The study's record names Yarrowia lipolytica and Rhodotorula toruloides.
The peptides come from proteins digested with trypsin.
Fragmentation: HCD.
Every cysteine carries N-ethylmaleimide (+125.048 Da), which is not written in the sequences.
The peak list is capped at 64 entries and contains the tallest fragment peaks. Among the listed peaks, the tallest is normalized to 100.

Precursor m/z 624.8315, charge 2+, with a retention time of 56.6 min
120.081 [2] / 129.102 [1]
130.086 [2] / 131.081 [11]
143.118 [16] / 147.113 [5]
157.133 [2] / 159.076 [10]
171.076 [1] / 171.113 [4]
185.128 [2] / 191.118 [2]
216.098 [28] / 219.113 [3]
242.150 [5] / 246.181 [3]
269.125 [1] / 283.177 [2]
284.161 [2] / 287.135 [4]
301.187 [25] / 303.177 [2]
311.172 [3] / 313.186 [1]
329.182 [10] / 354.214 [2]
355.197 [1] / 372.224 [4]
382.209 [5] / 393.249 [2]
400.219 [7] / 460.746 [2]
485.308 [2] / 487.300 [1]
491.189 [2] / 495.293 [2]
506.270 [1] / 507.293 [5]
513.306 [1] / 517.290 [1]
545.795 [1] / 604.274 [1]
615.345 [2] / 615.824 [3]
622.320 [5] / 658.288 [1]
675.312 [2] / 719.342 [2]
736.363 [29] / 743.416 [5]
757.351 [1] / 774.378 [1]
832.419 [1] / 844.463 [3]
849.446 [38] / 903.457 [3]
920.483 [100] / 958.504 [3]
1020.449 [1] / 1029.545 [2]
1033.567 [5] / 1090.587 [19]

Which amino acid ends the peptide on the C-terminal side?
Lysine, written K.

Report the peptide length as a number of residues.
Peptide length = 12 residues.

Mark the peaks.
y1 +K 147.113 | y2 +V 246.181 | y3 +F 393.249 | y4 +N 507.293 | y5 +D 622.320 | y6 +N 736.363 | y7 +L 849.446 | y8 +A 920.483 | y8^2 460.746 | y9 +I 1033.567 | y9^2 517.290 | y10 +G 1090.587 | y10^2 545.795 | b2 +SA 159.076 | b3 +G 216.098 | b4 +I 329.182 | b5 +A 400.219 | b6 +L 513.306 | y1-H2O 129.102 | y1-NH3 130.086 | y6-NH3 719.342 | y7-NH3 832.419 | y8-NH3 903.457 | b4-H2O 311.172 | b5-H2O 382.209 | b6-H2O 495.293 | a2 131.081 | a4 301.187 | a5 372.224 | a6 485.308 | p-H2O^2 615.824 | internal GI-CO 143.118 | internal IA-CO 157.133 | internal GI 171.113 | internal IA 185.128 | internal AGI 242.150 | internal AGIA 313.186 | internal NDNF 491.189 | imm F 120.081

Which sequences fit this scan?
SAGIALNDNFVK (0.99)

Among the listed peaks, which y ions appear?
y1, y2, y3, y4, y5, y6, y7, y8, y9 and y10.

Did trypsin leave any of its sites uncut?
No site was missed.

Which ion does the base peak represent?
The peak at m/z 920.483 belongs to y8, i.e. the last 8 residues (ALNDNFVK), charge 1+.

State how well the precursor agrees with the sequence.
Compared with the calculated m/z (624.8328), the error amounts to -2.0 ppm.